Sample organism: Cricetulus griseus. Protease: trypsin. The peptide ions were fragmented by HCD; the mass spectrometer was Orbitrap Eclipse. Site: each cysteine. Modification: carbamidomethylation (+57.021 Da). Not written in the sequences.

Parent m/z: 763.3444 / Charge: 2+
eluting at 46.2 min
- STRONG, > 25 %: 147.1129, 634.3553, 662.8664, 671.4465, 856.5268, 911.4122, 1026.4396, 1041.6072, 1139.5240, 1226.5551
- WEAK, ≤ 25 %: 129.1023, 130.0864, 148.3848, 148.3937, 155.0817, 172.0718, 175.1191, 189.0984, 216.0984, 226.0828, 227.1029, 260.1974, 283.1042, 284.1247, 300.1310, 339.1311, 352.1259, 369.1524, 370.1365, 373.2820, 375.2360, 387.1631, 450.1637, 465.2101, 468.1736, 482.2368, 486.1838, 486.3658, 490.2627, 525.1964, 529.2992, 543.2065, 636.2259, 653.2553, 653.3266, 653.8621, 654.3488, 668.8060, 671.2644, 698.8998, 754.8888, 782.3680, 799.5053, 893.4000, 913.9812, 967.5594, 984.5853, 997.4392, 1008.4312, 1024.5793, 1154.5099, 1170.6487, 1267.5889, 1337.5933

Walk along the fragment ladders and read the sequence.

From precursor m/z 763.3444 and charge 2+, the neutral mass comes to 1524.674 Da.

Reading the y ions from the C-terminus, with water plus a proton (19.018) as the start:
y1 175.1191: +156.1013 = R
y3 375.2360: +200.1169 = tentatively L/I + S, or T + V, order unknown
y4 490.2627: +115.0267 = D
y5 653.3266: +163.0639 = Y
y6 782.3680: +129.0414 = E
y7 911.4122: +129.0442 = E
y8 1026.4396: +115.0274 = D
y9 1139.5240: +113.0844 = L/I
y10 1226.5551: +87.0311 = S
From the last y ion up to MH+: 299.13 = residues not identified by this step

Take a proton (1.007) as the start and read the b series from the N-terminus:
b2 172.0718: +171.0645 = tentatively G + N, order unknown
b3 300.1310: +128.0592 = Q
b4 387.1631: +87.0321 = S

These steps get as far as <171.0645>QSLDEEYD<200.1169>R, leaving the gaps open. Any L could be I.

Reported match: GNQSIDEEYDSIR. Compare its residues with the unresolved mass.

171.0645 Da is GN, whose residues add up to 171.064.
200.1169 Da is SI, whose residues add up to 200.116.
Whole peptide: calculated 1524.669 Da, measured 1524.674.

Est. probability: 99%
Peak annotations:
* 175.1191 = y1
* 375.2360 = y3
* 490.2627 = y4
* 653.3266 = y5
* 782.3680 = y6
* 911.4122 = y7
* 1026.4396 = y8
* 1139.5240 = y9
* 1226.5551 = y10
* 172.0718 = b2
* 300.1310 = b3
* 387.1631 = b4
* 893.4000 = y7-18
* 1008.4312 = y8-18
* 1337.5933 = y11-17
* 668.8060 = y11-18(2+)
* 283.1042 = b3-17
* 369.1524 = b4-18
* 370.1365 = b4-17
* 482.2368 = b5-18
Probably co-isolated: SDGPEGQGQGQLLIK (2+), giving y1 147.1129, y2 260.1974, y3 373.2820, b5 486.1838, y4 486.3658, b6 543.2065, b7 671.2644, y6 671.4465, y7 799.5053, y8 856.5268, y9 984.5853, y10 1041.6072, b12 1154.5099, y11 1170.6487, b13 1267.5889